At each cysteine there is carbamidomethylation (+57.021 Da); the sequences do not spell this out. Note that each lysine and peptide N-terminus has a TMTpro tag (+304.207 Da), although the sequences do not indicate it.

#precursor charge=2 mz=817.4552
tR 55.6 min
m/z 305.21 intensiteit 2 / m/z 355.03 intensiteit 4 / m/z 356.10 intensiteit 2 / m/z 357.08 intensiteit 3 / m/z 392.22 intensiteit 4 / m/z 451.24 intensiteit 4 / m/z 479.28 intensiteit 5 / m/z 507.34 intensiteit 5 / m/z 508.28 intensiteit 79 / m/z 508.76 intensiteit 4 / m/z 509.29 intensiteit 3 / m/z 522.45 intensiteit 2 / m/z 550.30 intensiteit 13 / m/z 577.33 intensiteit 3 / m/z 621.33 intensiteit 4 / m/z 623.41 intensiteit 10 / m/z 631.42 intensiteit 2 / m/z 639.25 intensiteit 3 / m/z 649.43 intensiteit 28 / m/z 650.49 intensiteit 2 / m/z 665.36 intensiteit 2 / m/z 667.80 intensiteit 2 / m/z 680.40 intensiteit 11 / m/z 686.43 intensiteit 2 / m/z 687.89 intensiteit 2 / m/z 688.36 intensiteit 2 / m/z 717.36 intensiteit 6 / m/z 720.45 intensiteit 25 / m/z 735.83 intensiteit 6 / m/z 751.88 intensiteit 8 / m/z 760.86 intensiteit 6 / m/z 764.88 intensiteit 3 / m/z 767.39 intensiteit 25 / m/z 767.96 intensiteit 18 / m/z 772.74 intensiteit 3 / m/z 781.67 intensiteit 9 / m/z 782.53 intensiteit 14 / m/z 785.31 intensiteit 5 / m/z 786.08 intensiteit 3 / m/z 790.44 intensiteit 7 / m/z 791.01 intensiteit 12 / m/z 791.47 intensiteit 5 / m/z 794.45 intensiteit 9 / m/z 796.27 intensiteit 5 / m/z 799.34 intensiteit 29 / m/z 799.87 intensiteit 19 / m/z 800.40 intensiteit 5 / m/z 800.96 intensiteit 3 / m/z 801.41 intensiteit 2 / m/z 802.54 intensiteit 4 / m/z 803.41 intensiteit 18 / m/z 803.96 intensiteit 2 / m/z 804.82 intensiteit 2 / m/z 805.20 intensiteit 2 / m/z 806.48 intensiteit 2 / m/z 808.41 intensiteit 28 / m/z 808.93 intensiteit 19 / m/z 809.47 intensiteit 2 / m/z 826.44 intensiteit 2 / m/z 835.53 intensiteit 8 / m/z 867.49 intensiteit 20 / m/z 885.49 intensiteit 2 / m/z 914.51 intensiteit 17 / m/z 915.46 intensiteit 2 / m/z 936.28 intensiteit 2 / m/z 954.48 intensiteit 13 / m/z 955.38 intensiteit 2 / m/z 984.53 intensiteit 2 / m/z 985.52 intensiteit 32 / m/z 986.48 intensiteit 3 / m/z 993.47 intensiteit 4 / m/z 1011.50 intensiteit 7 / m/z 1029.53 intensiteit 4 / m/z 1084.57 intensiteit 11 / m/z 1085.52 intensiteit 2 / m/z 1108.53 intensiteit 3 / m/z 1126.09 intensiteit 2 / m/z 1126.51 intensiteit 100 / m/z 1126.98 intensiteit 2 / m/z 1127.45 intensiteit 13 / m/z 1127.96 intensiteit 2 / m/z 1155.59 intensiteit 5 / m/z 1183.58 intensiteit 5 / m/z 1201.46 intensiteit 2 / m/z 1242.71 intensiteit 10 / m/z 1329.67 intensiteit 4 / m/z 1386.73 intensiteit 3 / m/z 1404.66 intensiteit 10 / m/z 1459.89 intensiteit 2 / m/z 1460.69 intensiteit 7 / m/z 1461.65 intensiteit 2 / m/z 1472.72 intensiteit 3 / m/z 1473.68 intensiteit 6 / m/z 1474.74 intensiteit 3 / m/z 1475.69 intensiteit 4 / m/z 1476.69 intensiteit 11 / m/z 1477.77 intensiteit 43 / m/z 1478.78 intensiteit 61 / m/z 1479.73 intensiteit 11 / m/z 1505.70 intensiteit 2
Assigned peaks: 392.22 is b1 | 479.28 is b2 | 508.28 is y2 | 550.30 is b3 | 621.33 is a4 | 623.41 is y3 | 631.42 is b4-H2O | 649.43 is b4 | 650.49 is b4 iso1 | 680.40 is y4 | 720.45 is b5 | 767.39 is y5 | 808.41 is prec-H2O²⁺ | 867.49 is b6 | 914.51 is y6 | 915.46 is y6 iso1 | 954.48 is b7 | 955.38 is b7 iso1 | 985.52 is y7 | 986.48 is y7 iso1 | 993.47 is b8-H2O | 1011.50 is b8 | 1084.57 is y8 | 1085.52 is y8 iso1 | 1108.53 is b9-H2O | 1126.51 is b9 | 1183.58 is b10 | 1242.71 is y10
Match: SSAVAFSGDGK
Reliability: very high, 99%
Modified residues: only the fixed ones
Calculated mass: 1632.8968 Da
Mass error: -0.6 ppm
Matched intensity: 49%
Backbone bonds with an ion: 10 of 10
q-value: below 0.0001
Species: Streptomyces formicae
Precursor neutral mass: 1632.896 Da
Residues whose order the peaks leave open: none

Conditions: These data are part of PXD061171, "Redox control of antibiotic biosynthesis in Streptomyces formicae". Organism: Streptomyces formicae. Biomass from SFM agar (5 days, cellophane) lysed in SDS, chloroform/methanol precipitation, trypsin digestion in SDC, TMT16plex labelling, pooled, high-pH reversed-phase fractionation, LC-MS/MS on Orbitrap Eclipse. Experimental condition: material: whole-cell biomass; medium: SFM agar; time: 5 days growth. Digestion enzyme: trypsin. MS/MS on Orbitrap Eclipse, fragmentation by CID. Low-resolution MS/MS; allow 0.5 m/z on fragment masses.